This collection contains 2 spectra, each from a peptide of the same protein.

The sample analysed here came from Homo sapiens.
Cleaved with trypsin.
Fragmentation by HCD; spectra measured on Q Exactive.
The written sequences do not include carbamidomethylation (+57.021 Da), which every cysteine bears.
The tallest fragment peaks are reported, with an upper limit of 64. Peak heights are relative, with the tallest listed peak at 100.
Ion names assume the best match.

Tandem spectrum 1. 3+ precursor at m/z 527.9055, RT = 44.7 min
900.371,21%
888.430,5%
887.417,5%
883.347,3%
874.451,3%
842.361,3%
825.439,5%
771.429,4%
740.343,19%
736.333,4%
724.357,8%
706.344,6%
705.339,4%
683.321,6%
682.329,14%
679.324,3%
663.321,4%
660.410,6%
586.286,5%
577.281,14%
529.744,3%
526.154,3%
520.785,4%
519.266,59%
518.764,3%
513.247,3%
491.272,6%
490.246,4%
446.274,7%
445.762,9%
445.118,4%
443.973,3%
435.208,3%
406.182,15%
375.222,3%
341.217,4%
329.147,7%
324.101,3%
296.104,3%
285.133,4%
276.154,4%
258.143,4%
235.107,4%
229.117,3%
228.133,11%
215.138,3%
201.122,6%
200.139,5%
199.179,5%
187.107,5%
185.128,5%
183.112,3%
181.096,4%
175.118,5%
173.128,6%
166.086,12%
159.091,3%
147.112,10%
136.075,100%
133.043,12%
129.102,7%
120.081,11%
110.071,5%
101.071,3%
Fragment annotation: 147.11 (y1), 276.15 (y2), 375.22 (y3), 490.25 (y4), 577.28 (y5), 740.34 (y6), 900.37 (y7), 406.18 (b4), 519.27 (b5), 682.33 (b6), 842.36 (b7), 129.10 (y1-H2O), 258.14 (y2-H2O), 883.35 (y7-NH3), 491.27 (a5), 200.14 (int(NL-CO)), 201.12 (int(VE-CO)), 228.13 (int(NL)), 229.12 (int(VE)), 296.10 (int(YC-CO)), 324.10 (int(YC)), 526.15 (int(CYSD)), 110.07 (H immonium), 133.04 (C(cam) immonium), 136.08 (Y immonium)
Potential peptides:
* HGPNLYCYSDVEK [99%]

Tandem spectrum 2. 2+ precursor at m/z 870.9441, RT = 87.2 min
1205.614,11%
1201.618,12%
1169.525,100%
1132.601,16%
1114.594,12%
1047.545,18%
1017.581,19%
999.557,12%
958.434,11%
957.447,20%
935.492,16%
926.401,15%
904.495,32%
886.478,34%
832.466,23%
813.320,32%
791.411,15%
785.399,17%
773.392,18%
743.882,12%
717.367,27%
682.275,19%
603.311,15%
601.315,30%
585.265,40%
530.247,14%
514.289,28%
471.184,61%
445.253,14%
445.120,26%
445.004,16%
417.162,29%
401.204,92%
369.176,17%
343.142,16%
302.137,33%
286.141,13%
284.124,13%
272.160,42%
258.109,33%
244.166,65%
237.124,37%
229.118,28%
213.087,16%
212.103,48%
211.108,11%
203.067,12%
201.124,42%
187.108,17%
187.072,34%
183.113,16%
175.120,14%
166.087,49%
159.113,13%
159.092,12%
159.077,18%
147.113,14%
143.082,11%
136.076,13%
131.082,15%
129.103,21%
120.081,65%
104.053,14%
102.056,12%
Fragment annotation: 166.09 (y1), 237.12 (y2), 229.12 (b2), 286.14 (b3), 791.41 (b8), 904.50 (b9), 1017.58 (b10), 1132.60 (b11), 717.37 (b14 2+), 211.11 (b2-H2O), 369.18 (b4-H2O), 773.39 (b8-H2O), 886.48 (b9-H2O), 999.56 (b10-H2O), 1114.59 (b11-H2O), 1201.62 (b12-H2O), 601.32 (b12-H2O 2+), 743.88 (b15-H2O 2+), 102.06 (a1), 201.12 (a2), 258.11 (int(DAA)), 284.12 (int(DSV-H2O)), 302.14 (int(DSV)), 417.16 (int(DSVD)), 120.08 (F immonium)
Potential peptides:
* EVGTPHGIILDSVDAAF [99%]

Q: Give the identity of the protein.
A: Hemopexin (HPX, P02790).

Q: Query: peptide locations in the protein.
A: EVGTPHGIILDSVDAAF (348-364), HGPNLYCYSDVEK (429-441).

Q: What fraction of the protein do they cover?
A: A total of 30 of 462 residues (6%).